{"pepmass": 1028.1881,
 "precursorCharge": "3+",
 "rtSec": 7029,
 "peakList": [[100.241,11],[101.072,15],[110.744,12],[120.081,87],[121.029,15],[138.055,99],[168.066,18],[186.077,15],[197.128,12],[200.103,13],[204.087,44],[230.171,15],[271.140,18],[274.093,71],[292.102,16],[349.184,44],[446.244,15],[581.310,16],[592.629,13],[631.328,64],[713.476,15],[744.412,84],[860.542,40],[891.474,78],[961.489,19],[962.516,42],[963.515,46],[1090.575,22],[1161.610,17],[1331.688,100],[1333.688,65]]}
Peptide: (tmt)-NTGELFAQAAVEQYPSSVVEAVVDSSR (probable, 90%)
PTMs: a TMT 6/10/11-plex tag on the N-terminus; Chemical formula: C131[13C]4H213N34[15N]O47; Monoisotopic mass: 3081.5458 Da; Precursor error: -1.1 ppm; Protein match: Adaptin ear-binding coat-associated protein 2 (necap2, F1RAQ5); Location: 66-92; Precursor neutral mass: 3081.542 Da
Fragment annotation: immonium Q = 101.072, immonium F = 120.081, int(AQ) = 200.103, whole tag = 230.171, int(AQA) = 271.140, y3 = 349.184, b4 = 631.328, b5 = 744.412, b6 = 891.474, y9 = 961.489, b7 = 962.516, b7 isotope = 963.515, b8 = 1090.575, b9 = 1161.610, y13 = 1331.688

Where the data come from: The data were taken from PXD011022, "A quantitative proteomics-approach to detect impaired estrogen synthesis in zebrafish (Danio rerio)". Origin (species): Danio rerio. The sample: material: testis; time: 21 days exposure. Cleaved with trypsin. Mass spectrometer: Q Exactive.